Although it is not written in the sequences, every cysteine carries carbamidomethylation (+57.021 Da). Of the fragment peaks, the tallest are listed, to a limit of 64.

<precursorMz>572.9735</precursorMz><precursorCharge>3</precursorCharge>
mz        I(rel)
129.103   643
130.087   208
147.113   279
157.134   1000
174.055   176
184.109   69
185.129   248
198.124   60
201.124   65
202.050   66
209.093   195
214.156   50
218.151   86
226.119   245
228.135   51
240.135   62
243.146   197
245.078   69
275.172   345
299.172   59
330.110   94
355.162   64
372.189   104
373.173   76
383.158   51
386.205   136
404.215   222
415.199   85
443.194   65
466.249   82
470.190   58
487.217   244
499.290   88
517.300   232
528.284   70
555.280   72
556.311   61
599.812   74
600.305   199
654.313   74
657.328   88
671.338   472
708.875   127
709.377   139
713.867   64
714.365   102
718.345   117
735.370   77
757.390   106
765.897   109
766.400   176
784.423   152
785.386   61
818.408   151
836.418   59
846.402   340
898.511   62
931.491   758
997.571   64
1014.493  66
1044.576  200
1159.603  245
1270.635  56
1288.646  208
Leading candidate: ALNKEDILTW(+15.99)LEGAK
Match confidence: highly likely, 90%
Elemental formula: C77H125N19O25
Calculated monoisotopic mass: 1715.9094 Da
Precursor neutral mass: 1715.899 Da
Residues whose order the peaks leave open: A1-L2, K4-E5, L8-W10
Peak labels:
| m/z | ion |
|---|---|
| 147.11 | y1 |
| 218.15 | y2 |
| 275.17 | y3 |
| 404.22 | y4 |
| 517.30 | y5 |
| 185.13 | b2 |
| 299.17 | b3 |
| 556.31 | b5 |
| 671.34 | b6 |
| 784.42 | b7 |
| 129.10 | y1-H2O |
| 130.09 | y1-NH3 |
| 201.12 | y2-NH3 |
| 386.21 | y4-H2O |
| 499.29 | y5-H2O |
| 654.31 | b6-NH3 |
| 157.13 | a2 |
| 355.16 | int(KED-H2O) |
| 372.19 | int(NKE) |
| 373.17 | int(KED) |
| 487.22 | int(NKED) |

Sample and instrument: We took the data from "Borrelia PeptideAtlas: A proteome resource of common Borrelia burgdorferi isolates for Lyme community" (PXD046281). Sample from Borreliella burgdorferi. Recorded for this sample: run type: fraction series; strain: B31-5A4; extract: total proteome, high pH reversed-phase fractionation; fraction: fraction 8.